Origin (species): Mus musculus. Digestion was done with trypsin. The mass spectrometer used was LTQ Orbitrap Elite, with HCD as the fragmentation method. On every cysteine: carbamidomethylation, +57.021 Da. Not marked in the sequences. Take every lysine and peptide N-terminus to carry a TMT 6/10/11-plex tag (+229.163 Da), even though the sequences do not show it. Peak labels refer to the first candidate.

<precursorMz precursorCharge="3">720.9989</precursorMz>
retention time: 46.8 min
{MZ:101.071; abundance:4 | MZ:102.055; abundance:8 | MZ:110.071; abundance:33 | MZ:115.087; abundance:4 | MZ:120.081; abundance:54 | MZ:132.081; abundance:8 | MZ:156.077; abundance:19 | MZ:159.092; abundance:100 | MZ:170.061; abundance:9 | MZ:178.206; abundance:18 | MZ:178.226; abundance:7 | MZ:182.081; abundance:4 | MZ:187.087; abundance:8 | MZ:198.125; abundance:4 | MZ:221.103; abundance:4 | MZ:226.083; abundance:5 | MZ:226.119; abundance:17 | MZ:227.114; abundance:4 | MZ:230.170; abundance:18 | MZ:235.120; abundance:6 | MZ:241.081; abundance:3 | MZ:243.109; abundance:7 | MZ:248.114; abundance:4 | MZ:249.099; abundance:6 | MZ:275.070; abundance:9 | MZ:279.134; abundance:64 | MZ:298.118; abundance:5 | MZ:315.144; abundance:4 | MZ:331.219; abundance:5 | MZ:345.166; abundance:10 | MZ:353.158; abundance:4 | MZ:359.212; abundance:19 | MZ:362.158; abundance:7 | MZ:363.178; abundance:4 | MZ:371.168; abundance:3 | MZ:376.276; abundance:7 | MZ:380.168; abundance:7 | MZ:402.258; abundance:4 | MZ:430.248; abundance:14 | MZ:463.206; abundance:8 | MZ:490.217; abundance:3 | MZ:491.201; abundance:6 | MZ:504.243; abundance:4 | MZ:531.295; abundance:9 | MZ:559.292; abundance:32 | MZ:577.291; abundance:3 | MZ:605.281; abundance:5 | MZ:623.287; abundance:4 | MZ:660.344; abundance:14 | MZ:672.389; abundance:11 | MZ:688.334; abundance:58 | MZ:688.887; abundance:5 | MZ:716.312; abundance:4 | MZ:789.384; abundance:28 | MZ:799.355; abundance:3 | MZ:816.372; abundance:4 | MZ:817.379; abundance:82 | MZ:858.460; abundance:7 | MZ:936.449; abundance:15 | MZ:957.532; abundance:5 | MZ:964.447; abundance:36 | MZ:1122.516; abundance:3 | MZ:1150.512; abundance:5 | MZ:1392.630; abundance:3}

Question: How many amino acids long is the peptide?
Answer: Residues: 15.

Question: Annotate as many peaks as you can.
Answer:
* 182.081 = y1
* 279.134 = y2
* 504.243 = y4
* 359.212 = b1
* 430.248 = b2
* 559.292 = b3
* 688.334 = b4
* 817.379 = b5
* 964.447 = b6
* 1150.512 = b7
* 1392.630 = b9
* 331.219 = a1
* 402.258 = a2
* 531.295 = a3
* 660.344 = a4
* 789.384 = a5
* 936.449 = a6
* 198.125 = internal-PQ-CO
* 226.119 = internal-PQ
* 235.120 = internal-HP
* 243.109 = internal-QN
* 315.144 = internal-WQ
* 363.178 = internal-QHP
* 371.168 = internal-QNQ
* 380.168 = internal-NQH
* 101.071 = Imm-Q
* 102.055 = Imm-E
* 110.071 = Imm-H
* 120.081 = Imm-F
* 159.092 = Imm-W
* 230.170 = cleaved tag

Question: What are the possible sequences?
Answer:
1. EAEEEFWQNQHPQPY [confident, 99%]

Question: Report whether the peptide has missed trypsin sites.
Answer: Missed sites: 0.

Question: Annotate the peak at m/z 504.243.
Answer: Peak at m/z 504.243, assigned y4: the last 4 residues (PQPY), charge 1+.

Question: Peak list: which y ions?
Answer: y1, y2 and y4.